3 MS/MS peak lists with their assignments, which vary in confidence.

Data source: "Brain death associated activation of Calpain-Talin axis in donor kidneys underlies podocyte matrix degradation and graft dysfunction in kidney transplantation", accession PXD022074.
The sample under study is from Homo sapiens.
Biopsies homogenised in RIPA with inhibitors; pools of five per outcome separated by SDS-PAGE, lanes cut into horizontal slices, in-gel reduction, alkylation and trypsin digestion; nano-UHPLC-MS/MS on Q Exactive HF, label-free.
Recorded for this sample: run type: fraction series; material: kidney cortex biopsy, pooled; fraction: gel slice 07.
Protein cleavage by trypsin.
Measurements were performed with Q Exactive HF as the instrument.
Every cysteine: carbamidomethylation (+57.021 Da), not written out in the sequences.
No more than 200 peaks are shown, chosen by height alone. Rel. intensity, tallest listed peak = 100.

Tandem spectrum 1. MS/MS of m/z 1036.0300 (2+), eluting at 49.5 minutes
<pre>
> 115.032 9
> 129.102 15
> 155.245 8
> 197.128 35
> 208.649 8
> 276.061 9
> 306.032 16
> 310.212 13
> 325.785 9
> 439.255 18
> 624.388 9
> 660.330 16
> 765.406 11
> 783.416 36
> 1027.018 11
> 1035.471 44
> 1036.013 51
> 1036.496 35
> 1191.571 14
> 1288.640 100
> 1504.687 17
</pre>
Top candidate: [Delta:H(2)C(2)]-LGIEKTDPTTLTDEEINR, tentative
Neutral mass: 2070.045 Da
Fragment matches:
660.330: y5
1191.571: y10
1288.640: y11
1504.687: y13
197.128: b2
310.212: b3
439.255: b4
783.416: b7
765.406: b7-H2O
1027.018: precursor-H2O^2

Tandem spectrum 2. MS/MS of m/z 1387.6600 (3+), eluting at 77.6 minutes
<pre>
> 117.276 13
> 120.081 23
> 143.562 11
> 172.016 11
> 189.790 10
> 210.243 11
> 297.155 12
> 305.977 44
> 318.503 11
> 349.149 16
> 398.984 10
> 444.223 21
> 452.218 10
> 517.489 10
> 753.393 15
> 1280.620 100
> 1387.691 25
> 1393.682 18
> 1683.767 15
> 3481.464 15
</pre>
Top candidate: GGFSIFWADDGLDTGDLLLQKECEVLPDDTVSTLYNR with an M+1 precursor, doubtful / GGFSIFWADDGLDTGDLLLQ[Deamidated]KECEVLPDDTVSTLYNR, doubtful
The 1 Da shift has two readings: isotope or deamidation.
Neutral mass: 4159.958 Da (M+1 peak)
Fragment matches under the best match:
452.218: y3
753.393: y6
1280.620: y11
1393.682: y12
349.149: b4
444.223: b5-H2O
120.081: immonium F

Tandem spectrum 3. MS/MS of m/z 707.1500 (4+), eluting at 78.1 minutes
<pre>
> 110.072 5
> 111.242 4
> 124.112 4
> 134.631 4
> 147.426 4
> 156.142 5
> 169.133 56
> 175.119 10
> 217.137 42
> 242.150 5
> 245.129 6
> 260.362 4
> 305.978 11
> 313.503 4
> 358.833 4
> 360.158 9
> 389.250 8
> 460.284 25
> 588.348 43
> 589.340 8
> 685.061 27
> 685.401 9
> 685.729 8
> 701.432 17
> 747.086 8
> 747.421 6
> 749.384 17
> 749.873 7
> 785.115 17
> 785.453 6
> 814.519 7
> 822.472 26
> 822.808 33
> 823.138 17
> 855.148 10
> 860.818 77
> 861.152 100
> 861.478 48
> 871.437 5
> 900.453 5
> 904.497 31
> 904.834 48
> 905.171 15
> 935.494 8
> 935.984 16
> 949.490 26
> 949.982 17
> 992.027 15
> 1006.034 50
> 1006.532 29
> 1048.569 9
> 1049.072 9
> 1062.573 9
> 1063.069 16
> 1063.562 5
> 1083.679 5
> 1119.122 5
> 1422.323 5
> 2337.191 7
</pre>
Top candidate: LMDLLADSREVIRNDGVLLLQALTR with an M+1 precursor, confident
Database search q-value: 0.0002 | Source protein: General vesicular transport factor p115 (USO1, O60763) | Taxon: Homo sapiens | Neutral mass: 2824.571 Da (M+1 peak)
Fragment matches:
175.119: y1
389.250: y3
460.284: y4
588.348: y5
701.432: y6
814.519: y7
1083.679: y10
685.061: y18^3
747.086: y20^3
822.472: y22^3
860.818: y23^3
904.497: y24^3
245.129: b2
360.158: b3
871.437: b15^2
949.490: b17^2
1006.034: b18^2
1062.573: b19^2
1119.122: b20^2
217.137: a2
242.150: internal-LQ
685.401: y18^3 isotope
747.421: y20^3 isotope
822.808: y22^3 isotope
823.138: y22^3 2nd isotope
861.152: y23^3 isotope
904.834: y24^3 isotope
905.171: y24^3 2nd isotope
1006.532: b18^2 isotope
1063.069: b19^2 isotope
1063.562: b19^2 2nd isotope